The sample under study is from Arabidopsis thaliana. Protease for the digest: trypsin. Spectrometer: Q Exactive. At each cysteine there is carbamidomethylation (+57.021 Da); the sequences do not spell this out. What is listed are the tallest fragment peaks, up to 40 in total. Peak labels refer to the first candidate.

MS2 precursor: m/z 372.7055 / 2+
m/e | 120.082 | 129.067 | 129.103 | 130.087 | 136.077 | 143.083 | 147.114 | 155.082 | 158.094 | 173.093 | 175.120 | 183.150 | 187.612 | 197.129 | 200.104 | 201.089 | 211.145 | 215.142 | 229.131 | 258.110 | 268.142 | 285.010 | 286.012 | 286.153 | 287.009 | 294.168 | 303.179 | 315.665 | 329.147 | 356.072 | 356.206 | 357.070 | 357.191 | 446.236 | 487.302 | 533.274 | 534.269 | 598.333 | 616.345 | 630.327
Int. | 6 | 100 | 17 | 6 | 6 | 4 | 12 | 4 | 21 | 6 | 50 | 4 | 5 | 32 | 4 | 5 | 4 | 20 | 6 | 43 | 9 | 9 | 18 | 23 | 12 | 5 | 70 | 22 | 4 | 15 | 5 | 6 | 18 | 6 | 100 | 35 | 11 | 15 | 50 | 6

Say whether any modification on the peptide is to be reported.
No modifications to list.

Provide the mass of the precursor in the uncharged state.
Neutral mass: 743.396 Da; formula: (m/z − 1.00728) × 2.

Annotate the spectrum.
y1 = 175.12, y3 = 303.18, y4²⁺ = 187.61, y5 = 487.30, y6 = 616.35, b2 = 129.07, b3 = 258.11, y1-NH3 = 158.09, y2-NH3 = 229.13, y3-NH3 = 286.15, y4-H2O = 356.21, y4-NH3 = 357.19, y6-H2O = 598.33, internal-AE-CO = 173.09, internal-AGA = 200.10, internal-AE = 201.09

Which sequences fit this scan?
GAEIAGAR
Match confidence: 98%
Lower-ranked matches: none

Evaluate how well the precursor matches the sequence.
The calculated m/z is 372.7036, so the error is +5.2 ppm.

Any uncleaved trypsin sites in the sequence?
None present.